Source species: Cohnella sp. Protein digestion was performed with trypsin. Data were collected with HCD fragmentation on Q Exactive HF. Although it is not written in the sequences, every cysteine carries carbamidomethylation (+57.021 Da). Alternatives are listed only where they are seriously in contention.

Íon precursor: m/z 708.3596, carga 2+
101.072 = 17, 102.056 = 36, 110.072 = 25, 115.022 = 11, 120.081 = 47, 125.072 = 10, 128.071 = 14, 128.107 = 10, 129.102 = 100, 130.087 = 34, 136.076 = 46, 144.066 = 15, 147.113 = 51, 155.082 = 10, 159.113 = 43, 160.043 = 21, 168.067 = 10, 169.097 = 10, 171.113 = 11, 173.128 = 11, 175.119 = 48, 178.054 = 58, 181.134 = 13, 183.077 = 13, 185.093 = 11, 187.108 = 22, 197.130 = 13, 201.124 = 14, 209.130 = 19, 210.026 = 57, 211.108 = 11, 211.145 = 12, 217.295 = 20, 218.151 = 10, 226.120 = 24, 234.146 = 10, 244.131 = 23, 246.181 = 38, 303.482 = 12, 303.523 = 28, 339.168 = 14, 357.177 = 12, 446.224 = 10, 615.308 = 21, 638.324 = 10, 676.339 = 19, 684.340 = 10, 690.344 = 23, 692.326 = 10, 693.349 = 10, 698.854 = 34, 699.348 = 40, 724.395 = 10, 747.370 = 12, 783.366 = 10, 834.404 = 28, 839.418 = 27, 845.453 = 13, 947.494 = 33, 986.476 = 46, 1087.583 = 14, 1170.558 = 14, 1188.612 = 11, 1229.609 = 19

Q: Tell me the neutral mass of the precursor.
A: 1414.705 Da, i.e. (m/z − 1.00728) × 2.

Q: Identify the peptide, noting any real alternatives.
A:
* SVDKFDLSYDVK (0.99)

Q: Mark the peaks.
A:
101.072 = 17 unassigned, 102.056 = 36 unassigned, 110.072 = 25 unassigned, 115.022 = 11 unassigned, 120.081 = 47 immonium F, 125.072 = 10 unassigned, 128.071 = 14 unassigned, 128.107 = 10 unassigned, 129.102 = 100 y1-H2O, 130.087 = 34 y1-NH3, 136.076 = 46 immonium Y, 144.066 = 15 unassigned, 147.113 = 51 y1, 155.082 = 10 unassigned, 159.113 = 43 a2, 160.043 = 21 unassigned, 168.067 = 10 unassigned, 169.097 = 10 b2-H2O, 171.113 = 11 unassigned, 173.128 = 11 unassigned, 175.119 = 48 unassigned, 178.054 = 58 unassigned, 181.134 = 13 unassigned, 183.077 = 13 unassigned, 185.093 = 11 unassigned, 187.108 = 22 b2, 197.130 = 13 unassigned, 201.124 = 14 unassigned, 209.130 = 19 unassigned, 210.026 = 57 unassigned, 211.108 = 11 unassigned, 211.145 = 12 unassigned, 217.295 = 20 unassigned, 218.151 = 10 unassigned, 226.120 = 24 unassigned, 234.146 = 10 unassigned, 244.131 = 23 unassigned, 246.181 = 38 y2, 303.482 = 12 unassigned, 303.523 = 28 unassigned, 339.168 = 14 unassigned, 357.177 = 12 unassigned, 446.224 = 10 unassigned, 615.308 = 21 y10^2, 638.324 = 10 unassigned, 676.339 = 19 unassigned, 684.340 = 10 unassigned, 690.344 = 23 unassigned, 692.326 = 10 b6, 693.349 = 10 unassigned, 698.854 = 34 unassigned, 699.348 = 40 p-H2O^2, 724.395 = 10 y6, 747.370 = 12 unassigned, 783.366 = 10 unassigned, 834.404 = 28 unassigned, 839.418 = 27 y7, 845.453 = 13 unassigned, 947.494 = 33 unassigned, 986.476 = 46 unassigned, 1087.583 = 14 unassigned, 1170.558 = 14 unassigned, 1188.612 = 11 unassigned, 1229.609 = 19 y10

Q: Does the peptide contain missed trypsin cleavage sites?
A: The enzyme failed to cut after K4, giving a count of 1.